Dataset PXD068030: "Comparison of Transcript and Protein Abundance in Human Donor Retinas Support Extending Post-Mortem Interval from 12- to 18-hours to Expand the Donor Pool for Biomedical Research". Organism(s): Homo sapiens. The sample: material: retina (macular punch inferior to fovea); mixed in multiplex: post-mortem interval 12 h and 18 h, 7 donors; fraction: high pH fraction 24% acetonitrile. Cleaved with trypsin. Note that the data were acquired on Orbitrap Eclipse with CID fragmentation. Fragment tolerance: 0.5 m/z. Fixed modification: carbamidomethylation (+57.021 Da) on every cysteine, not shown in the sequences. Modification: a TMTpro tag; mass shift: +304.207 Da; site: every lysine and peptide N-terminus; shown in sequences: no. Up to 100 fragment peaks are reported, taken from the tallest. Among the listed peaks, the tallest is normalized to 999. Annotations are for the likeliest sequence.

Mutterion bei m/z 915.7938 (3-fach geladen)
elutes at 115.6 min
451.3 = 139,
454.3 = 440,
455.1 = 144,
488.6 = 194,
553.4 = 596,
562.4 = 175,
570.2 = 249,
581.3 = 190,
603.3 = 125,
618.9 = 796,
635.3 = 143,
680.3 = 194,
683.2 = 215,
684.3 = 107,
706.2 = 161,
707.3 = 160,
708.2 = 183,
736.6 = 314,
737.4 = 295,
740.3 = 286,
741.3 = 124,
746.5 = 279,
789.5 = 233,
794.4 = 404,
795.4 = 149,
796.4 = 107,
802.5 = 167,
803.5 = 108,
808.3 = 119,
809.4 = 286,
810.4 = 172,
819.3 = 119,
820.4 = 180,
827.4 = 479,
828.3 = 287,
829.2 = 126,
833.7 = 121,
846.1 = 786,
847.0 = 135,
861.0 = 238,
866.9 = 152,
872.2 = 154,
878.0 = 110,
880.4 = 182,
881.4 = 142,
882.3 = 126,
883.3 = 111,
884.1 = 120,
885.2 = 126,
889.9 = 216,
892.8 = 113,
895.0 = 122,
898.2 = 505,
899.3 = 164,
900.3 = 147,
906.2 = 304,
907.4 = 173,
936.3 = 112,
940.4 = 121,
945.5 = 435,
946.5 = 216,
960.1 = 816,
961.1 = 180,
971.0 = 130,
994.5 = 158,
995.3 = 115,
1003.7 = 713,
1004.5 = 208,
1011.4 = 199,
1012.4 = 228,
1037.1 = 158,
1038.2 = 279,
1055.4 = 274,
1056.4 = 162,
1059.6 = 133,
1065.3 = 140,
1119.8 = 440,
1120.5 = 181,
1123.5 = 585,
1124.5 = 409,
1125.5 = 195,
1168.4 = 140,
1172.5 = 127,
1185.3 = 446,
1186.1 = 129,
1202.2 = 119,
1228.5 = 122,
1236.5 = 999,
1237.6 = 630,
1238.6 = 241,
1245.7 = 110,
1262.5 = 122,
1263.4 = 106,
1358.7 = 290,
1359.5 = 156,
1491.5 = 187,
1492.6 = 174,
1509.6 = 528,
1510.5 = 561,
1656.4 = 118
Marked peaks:
| m/z | ion |
|---|---|
| 740.3 | y6 |
| 827.4 | y7 |
| 940.4 | y8 |
| 1055.4 | y9 |
| 1168.4 | y10 |
| 1509.6 | y13 |
| 581.3 | b2 |
| 680.3 | b3 |
| 794.4 | b4 |
| 454.3 | b5^2 |
| 994.5 | b6 |
| 1123.5 | b7 |
| 1236.5 | b8 |
| 789.5 | b11^2 |
| 846.1 | b12^2 |
| 960.1 | b14^2 |
| 1003.7 | b15^2 |
| 1185.3 | b18^2 |
| 1119.8 | b17-18^2 |
| 553.4 | a2 |
| 741.3 | y6+i |
| 795.4 | b4+i |
| 828.3 | y7+i |
| 995.3 | b6+i |
| 1056.4 | y9+i |
| 1124.5 | b7+i |
| 1237.6 | b8+i |
| 1510.5 | y13+i |
Possible sequences:
- FEVNISELPDEIDISSYIEQT: 0.99
Mods: only the fixed ones
Elemental formula: C116[13C]7H190N24[15N]2O44
Share of listed intensity explained: 46%
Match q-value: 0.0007
Protein: Spliceosome RNA helicase DDX39B (DDX39B, Q13838)
Protein's organism: Homo sapiens
Measured neutral mass: 2744.360 Da
Residues whose order the peaks leave open: F1-E2, P9-E11, S16-I18, E19-T21